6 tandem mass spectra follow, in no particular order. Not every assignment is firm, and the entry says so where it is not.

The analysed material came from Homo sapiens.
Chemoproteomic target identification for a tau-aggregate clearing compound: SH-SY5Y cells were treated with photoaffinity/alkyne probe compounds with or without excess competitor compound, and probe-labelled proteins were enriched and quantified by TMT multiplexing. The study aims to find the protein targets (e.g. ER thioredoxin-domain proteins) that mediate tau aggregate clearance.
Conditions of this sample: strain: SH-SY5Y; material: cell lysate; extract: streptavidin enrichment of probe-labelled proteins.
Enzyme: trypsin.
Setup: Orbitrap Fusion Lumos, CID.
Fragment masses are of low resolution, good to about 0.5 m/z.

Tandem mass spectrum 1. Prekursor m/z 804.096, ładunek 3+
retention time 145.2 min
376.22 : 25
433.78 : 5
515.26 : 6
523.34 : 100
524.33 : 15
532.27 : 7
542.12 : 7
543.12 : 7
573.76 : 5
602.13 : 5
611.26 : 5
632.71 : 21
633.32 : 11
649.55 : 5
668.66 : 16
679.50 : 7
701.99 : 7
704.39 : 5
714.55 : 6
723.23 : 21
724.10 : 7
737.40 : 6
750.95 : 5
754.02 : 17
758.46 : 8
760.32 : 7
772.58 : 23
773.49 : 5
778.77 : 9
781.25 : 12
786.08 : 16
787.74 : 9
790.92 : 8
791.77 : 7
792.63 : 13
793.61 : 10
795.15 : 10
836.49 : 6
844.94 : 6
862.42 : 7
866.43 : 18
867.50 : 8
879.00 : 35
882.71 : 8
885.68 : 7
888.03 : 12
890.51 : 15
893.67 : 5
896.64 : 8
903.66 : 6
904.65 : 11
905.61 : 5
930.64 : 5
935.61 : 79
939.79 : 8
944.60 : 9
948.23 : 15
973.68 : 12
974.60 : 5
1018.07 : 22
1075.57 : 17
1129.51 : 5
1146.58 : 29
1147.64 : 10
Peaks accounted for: {"y1": 376.22, "y2": 523.34, "y2 M+1": 524.33, "b11²⁺": 573.76, "y10²⁺": 668.66, "a8": 862.42, "b17-H2O²⁺": 879.00, "b17²⁺": 888.03, "b8": 890.51, "b18-H2O²⁺": 935.61, "b18²⁺": 944.60, "y16-H2O²⁺": 973.68, "b19²⁺": 1018.07, "b10": 1075.57, "b11-NH3": 1129.51, "b11": 1146.58, "b11 M+1": 1147.64}
Rank 1: LYIGNLSENAAPSDLESIFK[+229.1629]
Estimated confidence: probable
Modified residues: a TMT 6/10/11-plex tag on K20
Chemical formula: C106[13C]4H173N24[15N]O35
Matched intensity: 50%
Protein's organism: Homo sapiens
Observed mass: 2409.266 Da

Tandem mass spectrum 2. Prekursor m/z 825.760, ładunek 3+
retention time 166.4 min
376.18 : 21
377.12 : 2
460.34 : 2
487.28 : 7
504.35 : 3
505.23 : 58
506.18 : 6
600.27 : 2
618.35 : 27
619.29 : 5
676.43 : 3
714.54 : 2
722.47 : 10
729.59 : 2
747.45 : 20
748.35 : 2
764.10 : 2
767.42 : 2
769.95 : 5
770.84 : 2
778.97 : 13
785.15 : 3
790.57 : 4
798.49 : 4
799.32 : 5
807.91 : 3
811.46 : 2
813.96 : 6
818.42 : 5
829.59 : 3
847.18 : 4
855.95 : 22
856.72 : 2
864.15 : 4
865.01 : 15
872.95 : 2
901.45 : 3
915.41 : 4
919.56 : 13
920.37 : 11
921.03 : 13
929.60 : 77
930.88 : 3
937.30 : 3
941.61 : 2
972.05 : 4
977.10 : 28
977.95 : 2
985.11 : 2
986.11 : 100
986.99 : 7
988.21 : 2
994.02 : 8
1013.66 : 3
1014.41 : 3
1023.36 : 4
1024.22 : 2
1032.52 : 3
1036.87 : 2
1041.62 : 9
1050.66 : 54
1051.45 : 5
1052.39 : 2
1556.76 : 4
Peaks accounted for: {"y1": 376.18, "y1 M+1": 377.12, "y2-H2O": 487.28, "y2": 505.23, "y2 M+1": 506.18, "y3-H2O": 600.27, "y3": 618.35, "y3 M+1": 619.29, "b13²⁺": 722.47, "y4": 747.45, "y4 M+1": 748.35, "b14-H2O²⁺": 769.95, "b14²⁺": 778.97, "y5": 818.42, "b15²⁺": 829.59, "b16-H2O²⁺": 855.95, "b16²⁺": 865.01, "y6-H2O": 901.45, "y6": 919.56, "b17²⁺": 929.60, "y14²⁺": 930.88, "b18-H2O²⁺": 977.10, "b18²⁺": 986.11, "y7": 1032.52, "b19-H2O²⁺": 1041.62, "b19²⁺": 1050.66, "b14": 1556.76}
Rank 1: DSLDPSFTHAMQLLTAEIEK[+229.1629]
Estimated confidence: probable
Modified residues: a TMT 6/10/11-plex tag on K20
Chemical formula: C106[13C]4H176N25[15N]O36S
Matched intensity: 80%
Protein's organism: Homo sapiens
Observed mass: 2474.258 Da

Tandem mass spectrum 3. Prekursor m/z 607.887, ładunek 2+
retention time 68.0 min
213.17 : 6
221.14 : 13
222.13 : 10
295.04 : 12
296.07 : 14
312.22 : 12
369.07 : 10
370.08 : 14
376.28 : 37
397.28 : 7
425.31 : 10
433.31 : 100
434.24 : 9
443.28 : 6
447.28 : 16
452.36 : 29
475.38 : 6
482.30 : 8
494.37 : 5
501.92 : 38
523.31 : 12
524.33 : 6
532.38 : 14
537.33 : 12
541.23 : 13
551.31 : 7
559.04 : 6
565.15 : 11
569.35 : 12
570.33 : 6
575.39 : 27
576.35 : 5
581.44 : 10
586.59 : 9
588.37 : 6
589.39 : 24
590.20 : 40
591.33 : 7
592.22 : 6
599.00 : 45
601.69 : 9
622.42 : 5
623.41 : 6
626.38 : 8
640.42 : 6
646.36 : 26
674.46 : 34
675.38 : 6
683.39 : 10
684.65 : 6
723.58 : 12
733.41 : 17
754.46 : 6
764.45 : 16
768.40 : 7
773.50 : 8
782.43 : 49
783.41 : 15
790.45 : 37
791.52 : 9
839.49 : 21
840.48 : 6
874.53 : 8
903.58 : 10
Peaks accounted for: {"b2": 213.17, "b3": 312.22, "y1": 376.28, "a4": 397.28, "b4": 425.31, "y2": 433.31, "y2 M+1": 434.24, "y8²⁺": 452.36, "b5": 482.30, "y9²⁺": 501.92, "y3": 532.38, "b6": 569.35, "y4": 589.39, "precursor-H2O²⁺": 599.00, "b7": 626.38, "y5": 646.36, "b8": 683.39, "y6": 733.41, "a9": 754.46, "b9-H2O": 764.45, "y7-NH3": 773.50, "b9": 782.43, "b9 M+1": 783.41, "y7": 790.45, "y7 M+1": 791.52, "b10": 839.49, "b10 M+1": 840.48, "y8": 903.58}
Rank 1: LVVLGSGGVGK[+229.1629]
Estimated confidence: confident
Modified residues: a TMT 6/10/11-plex tag on K11
Chemical formula: C52[13C]4H100N13[15N]O15
Matched intensity: 60%
Observed mass: 1213.759 Da

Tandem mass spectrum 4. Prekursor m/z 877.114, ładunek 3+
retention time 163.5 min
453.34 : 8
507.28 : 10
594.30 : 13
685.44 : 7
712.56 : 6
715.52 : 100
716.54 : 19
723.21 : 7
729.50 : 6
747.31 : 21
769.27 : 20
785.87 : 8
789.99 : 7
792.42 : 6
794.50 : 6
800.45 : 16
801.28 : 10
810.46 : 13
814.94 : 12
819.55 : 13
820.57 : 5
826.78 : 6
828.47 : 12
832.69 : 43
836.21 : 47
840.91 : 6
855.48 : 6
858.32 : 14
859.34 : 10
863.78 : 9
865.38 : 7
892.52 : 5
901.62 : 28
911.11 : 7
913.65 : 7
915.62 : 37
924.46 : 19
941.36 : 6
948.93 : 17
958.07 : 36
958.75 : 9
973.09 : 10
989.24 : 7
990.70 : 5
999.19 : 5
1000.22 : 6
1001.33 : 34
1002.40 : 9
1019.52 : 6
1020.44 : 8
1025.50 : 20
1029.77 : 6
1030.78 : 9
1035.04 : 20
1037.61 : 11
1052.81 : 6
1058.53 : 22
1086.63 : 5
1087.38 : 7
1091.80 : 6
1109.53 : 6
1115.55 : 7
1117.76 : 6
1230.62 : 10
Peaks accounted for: {"b8": 685.44, "y4": 715.52, "y4 M+1": 716.54, "b9 or b15²⁺": 800.45, "y5-H2O": 810.46, "y5": 828.47, "b16²⁺": 836.21, "b17²⁺": 901.62, "y13²⁺": 915.62, "b18-H2O²⁺": 948.93, "b18²⁺": 958.07, "y14²⁺": 973.09, "y15²⁺": 1029.77, "y7": 1030.78}
Rank 1: TAAASAVLDPEEEWEAMLPELK[+229.1629]
Estimated confidence: probable
Modified residues: a TMT 6/10/11-plex tag on K22
Chemical formula: C114[13C]4H186N25[15N]O39S
Matched intensity: 41%
Protein's organism: Homo sapiens
Observed mass: 2628.320 Da

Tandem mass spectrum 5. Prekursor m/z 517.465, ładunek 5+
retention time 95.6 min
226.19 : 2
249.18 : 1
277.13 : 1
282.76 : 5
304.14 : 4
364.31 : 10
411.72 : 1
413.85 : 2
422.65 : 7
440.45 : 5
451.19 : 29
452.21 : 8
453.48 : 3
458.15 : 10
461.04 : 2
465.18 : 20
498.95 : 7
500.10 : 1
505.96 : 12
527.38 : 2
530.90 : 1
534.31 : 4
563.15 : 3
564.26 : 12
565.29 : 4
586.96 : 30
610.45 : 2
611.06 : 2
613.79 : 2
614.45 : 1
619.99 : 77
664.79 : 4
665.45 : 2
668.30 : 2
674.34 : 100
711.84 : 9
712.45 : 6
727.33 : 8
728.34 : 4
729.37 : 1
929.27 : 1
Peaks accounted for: {"y3²⁺": 226.19, "y4²⁺": 282.76, "y2": 304.14, "y5²⁺": 364.31, "y3": 451.19, "y3 M+1": 452.21, "y13³⁺ or b11³⁺": 505.96, "y4": 564.26, "y4 M+1": 565.29, "b14³⁺": 586.96, "b15³⁺": 619.99, "b16³⁺": 674.34, "b17³⁺": 711.84, "y5": 727.33, "y5 M+1": 728.34}
Rank 1: [+229.1629]-HVEVQVFGDHHGN[+0.9840]AVYLFER
Estimated confidence: likely
Observed mass: 2582.289 Da

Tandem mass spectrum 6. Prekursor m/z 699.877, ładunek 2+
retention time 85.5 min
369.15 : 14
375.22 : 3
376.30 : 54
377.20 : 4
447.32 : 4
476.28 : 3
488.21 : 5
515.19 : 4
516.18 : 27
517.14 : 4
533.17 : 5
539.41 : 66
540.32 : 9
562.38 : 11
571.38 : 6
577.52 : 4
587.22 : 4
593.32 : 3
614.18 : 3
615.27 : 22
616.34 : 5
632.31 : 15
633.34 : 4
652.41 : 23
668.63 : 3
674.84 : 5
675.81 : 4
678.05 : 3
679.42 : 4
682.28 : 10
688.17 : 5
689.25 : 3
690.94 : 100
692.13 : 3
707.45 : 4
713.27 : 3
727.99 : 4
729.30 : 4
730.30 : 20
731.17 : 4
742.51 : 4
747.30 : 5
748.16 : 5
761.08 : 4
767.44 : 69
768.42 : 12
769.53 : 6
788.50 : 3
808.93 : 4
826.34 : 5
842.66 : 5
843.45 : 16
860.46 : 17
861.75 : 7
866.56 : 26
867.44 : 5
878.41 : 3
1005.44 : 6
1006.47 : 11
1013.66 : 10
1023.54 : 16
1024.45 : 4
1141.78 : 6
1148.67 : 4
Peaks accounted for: {"b3-NH3": 369.15, "y1": 376.30, "y1 M+1": 377.20, "b4-H2O": 515.19, "b4-NH3": 516.18, "b4-NH3 M+1": 517.14, "y2": 539.41, "y2 M+1": 540.32, "y7-H2O²⁺": 562.38, "y7²⁺": 571.38, "b5-NH3": 615.27, "b5-NH3 M+1": 616.34, "b5": 632.31, "b5 M+1": 633.34, "y3": 652.41, "precursor-H2O²⁺": 690.94, "b6-H2O": 729.30, "b6-NH3": 730.30, "b6-NH3 M+1": 731.17, "b6": 747.30, "y4": 767.44, "y4 M+1": 768.42, "b7-NH3": 843.45, "b7": 860.46, "y5": 866.56, "y5 M+1": 867.44, "b8-H2O": 1005.44, "b8-NH3": 1006.47, "y6": 1013.66, "b8": 1023.54, "b8 M+1": 1024.45, "y7": 1141.78}
Rank 1: QEQFVDLYK[+229.1629]
Estimated confidence: confident
Modified residues: a TMT 6/10/11-plex tag on K9
Chemical formula: C62[13C]4H100N13[15N]O19
Matched intensity: 82%
Protein's organism: Homo sapiens
Observed mass: 1397.739 Da